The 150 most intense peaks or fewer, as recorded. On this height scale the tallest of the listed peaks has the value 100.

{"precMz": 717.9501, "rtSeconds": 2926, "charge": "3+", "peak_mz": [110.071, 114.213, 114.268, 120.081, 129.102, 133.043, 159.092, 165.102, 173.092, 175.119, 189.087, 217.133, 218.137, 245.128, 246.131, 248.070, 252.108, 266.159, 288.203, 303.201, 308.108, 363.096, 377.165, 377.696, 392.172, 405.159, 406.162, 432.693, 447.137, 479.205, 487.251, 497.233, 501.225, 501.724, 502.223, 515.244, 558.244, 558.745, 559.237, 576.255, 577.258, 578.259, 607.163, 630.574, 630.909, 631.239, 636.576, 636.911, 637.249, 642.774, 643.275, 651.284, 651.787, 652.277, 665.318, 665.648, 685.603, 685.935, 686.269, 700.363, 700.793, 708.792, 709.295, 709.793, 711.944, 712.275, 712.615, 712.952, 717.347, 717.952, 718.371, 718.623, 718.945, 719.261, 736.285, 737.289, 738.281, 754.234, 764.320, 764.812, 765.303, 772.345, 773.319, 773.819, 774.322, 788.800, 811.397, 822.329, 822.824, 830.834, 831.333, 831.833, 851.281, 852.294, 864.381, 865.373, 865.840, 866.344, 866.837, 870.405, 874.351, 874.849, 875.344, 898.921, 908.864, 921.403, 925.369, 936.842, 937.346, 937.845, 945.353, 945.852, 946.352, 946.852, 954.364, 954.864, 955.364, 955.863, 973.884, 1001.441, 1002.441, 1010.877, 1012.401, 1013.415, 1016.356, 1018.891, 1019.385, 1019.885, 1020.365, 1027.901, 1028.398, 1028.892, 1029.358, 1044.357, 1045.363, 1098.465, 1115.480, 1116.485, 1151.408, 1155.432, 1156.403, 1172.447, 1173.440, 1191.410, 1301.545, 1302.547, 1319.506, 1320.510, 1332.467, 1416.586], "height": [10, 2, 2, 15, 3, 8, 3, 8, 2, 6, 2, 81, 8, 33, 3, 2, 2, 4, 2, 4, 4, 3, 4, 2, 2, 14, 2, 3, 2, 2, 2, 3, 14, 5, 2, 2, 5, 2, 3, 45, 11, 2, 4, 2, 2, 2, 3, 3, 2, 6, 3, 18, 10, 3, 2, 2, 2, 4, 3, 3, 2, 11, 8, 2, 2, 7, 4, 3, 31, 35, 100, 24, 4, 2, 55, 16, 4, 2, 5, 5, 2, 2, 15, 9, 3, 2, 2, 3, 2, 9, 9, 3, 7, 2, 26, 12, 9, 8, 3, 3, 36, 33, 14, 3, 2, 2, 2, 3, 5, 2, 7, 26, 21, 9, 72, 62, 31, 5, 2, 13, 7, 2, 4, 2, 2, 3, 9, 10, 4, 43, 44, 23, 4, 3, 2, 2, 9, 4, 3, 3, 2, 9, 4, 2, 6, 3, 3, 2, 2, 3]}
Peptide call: PFC[+57.0215]SDEDWNHKC[+57.0215]PSGC[+57.0215]R (near certain, 99%)
Chemical formula: C88H126N28O30S3
Error: -3.3 ppm
Bonds covered: 14 of 16
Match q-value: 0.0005
Taxon: Rattus norvegicus
Order not shown by the fragments: E6-D7, G15-C16
Annotated peaks: 175.119: y1 | 392.172: y3 | 479.205: y4 | 576.255: y5 | 736.285: y6 | 864.381: y7 | 432.693: y7++ | 1001.441: y8 | 501.225: y8++ | 1115.480: y9 | 558.244: y9++ | 651.284: y10++ | 773.319: y12++ | 830.834: y13++ | 874.351: y14++ | 954.364: y15++ | 636.576: y15+++ | 1027.901: y16++ | 685.603: y16+++ | 245.128: b2 | 405.159: b3 | 851.281: b7 | 1151.408: b9 | 708.792: b11++ | 788.800: b12++ | 1098.465: y9-NH3 | 642.774: y10-NH3++ | 764.320: y12-H2O++ | 764.812: y12-NH3++ | 865.840: y14-NH3++ | 945.353: y15-H2O++ | 945.852: y15-NH3++ | 1018.891: y16-H2O++ | 1019.385: y16-NH3++ | 217.133: a2 | 377.165: a3 | 711.944: parent-H2O+++ | 712.275: parent-NH3+++ | 717.952: parent+++ | 248.070: internal C[+57.0215]S | 252.108: internal NH | 266.159: internal HK | 308.108: internal FC[+57.0215] | 363.096: internal C[+57.0215]SD | 447.137: internal SDED | 110.071: immonium H | 120.081: immonium F | 133.043: immonium C(cam) | 159.092: immonium W | 218.137: a2 M+1 | 246.131: b2 M+1 | 406.162: b3 M+1 | 501.724: y8++ M+1 | 502.223: y8++ M+2 | 558.745: y9++ M+1 | 577.258: y5 M+1 | 578.259: y5 M+2 | 636.911: y15+++ M+1 | 637.249: y15+++ M+2 | 643.275: y10-NH3++ M+1 | 651.787: y10++ M+1 | 685.935: y16+++ M+1 | 686.269: y16+++ M+2 | 709.295: b11++ M+1 | 709.793: b11++ M+2 | 712.615: parent-NH3+++ M+1 | 712.952: parent-NH3+++ M+2 | 737.289: y6 M+1 | 773.819: y12++ M+1 | 774.322: y12++ M+2 | 831.333: y13++ M+1 | 831.833: y13++ M+2 | 866.344: y14-NH3++ M+1 | 874.849: y14++ M+1 | 875.344: y14++ M+2 | 946.352: y15-NH3++ M+1 | 946.852: y15-NH3++ M+2 | 954.864: y15++ M+1 | 955.364: y15++ M+2 | 955.863: y15++ M+3 | 1002.441: y8 M+1 | 1019.885: y16-NH3++ M+1 | 1028.398: y16++ M+1 | 1028.892: y16++ M+2 | 1116.485: y9 M+1

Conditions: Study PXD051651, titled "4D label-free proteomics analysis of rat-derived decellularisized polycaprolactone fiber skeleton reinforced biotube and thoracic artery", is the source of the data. Taxonomy: Rattus norvegicus. Recorded for this sample: material: decellularized polycaprolactone fiber reinforced biotube. Proteolysis: trypsin. Instrument: Orbitrap Fusion (fragmentation by HCD).